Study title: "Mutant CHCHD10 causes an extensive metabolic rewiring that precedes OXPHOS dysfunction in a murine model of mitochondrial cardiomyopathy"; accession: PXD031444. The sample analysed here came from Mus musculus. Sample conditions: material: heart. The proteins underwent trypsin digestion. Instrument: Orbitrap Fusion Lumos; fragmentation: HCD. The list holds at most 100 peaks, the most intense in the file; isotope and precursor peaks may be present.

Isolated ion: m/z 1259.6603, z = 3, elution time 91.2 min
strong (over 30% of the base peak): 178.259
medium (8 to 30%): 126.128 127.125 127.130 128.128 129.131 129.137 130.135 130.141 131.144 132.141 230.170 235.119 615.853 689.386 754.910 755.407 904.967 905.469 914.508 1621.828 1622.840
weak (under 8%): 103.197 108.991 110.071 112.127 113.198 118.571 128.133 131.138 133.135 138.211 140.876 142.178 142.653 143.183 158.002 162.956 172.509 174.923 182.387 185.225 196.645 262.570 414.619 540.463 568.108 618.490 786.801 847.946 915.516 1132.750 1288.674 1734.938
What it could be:
#1 [TMTpro]-SK[TMTpro]NYEFMWNPHLGYILTC[Carbamidomethyl]PSNLGTGLR	0.90
PTMs: a TMTpro tag on the N-terminus, a TMTpro tag on K2 and carbamidomethylation on C18; Molecular formula: C159[13C]14H264N40[15N]4O46S2; Calculated mass: 3775.9464 Da; Matched intensity: 56%; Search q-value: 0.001; Source protein: Creatine kinase B-type (Ckb, Q04447); Order not fixed by the main ion series: S1-E5, P10-H11, G13-I15, L16-C18, P19-R27
What each peak is:
- y9, 914.508
- y12, 1288.674
- y15, 1621.828
- y16, 1734.938
- b5++, 615.853
- b6++, 689.386
- b7++, 754.910
- b8++, 847.946
- b9++, 904.967
- immonium H, 110.071
- tag reporter, 126.128
- tag reporter, 127.125
- tag reporter, 127.130
- tag reporter, 128.128
- tag reporter, 128.133
- tag reporter, 129.131
- tag reporter, 129.137
- tag reporter, 130.135
- tag reporter, 130.141
- tag reporter, 131.138
- tag reporter, 131.144
- tag reporter, 132.141
- b7++ iso1, 755.407
- b9++ iso1, 905.469
- y9 iso1, 915.516
- y15 iso1, 1622.840